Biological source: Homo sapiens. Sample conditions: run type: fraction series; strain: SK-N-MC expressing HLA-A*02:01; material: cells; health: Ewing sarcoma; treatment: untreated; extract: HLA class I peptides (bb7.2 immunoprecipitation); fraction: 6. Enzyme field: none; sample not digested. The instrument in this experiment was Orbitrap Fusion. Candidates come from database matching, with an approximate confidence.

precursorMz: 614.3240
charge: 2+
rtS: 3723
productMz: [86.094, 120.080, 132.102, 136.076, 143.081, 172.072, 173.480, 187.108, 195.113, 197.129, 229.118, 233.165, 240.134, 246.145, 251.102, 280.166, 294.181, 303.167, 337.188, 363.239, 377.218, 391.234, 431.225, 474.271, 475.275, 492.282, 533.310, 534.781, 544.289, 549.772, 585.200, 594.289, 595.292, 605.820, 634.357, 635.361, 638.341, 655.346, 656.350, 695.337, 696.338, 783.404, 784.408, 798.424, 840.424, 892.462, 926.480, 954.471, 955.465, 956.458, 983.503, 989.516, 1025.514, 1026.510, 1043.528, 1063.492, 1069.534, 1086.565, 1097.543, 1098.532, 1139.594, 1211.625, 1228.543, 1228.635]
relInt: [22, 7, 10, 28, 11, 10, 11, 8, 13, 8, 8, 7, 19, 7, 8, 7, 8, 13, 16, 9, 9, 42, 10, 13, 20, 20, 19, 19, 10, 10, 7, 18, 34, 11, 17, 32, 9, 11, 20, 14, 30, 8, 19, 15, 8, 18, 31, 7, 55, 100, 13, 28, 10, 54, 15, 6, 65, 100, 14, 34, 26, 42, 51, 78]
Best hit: AAPPPVTYQGNL [secure]
Theoretical neutral mass: 1226.6295 Da
Mass error: +3.2 ppm
Matched intensity: 14%
Backbone bonds with an ion: 9 of 11
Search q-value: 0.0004
Measured neutral mass: 1226.633 Da
Fragment matches: 132.102 y1 | 136.076 imm. Y | 143.081 b2 | 229.118 y2-NH3 | 240.134 b3 | 246.145 y2 | 303.167 y3 | 337.188 b4 | 431.225 y4 | 533.310 b6 | 594.289 y5 | 634.357 b7 | 695.337 y6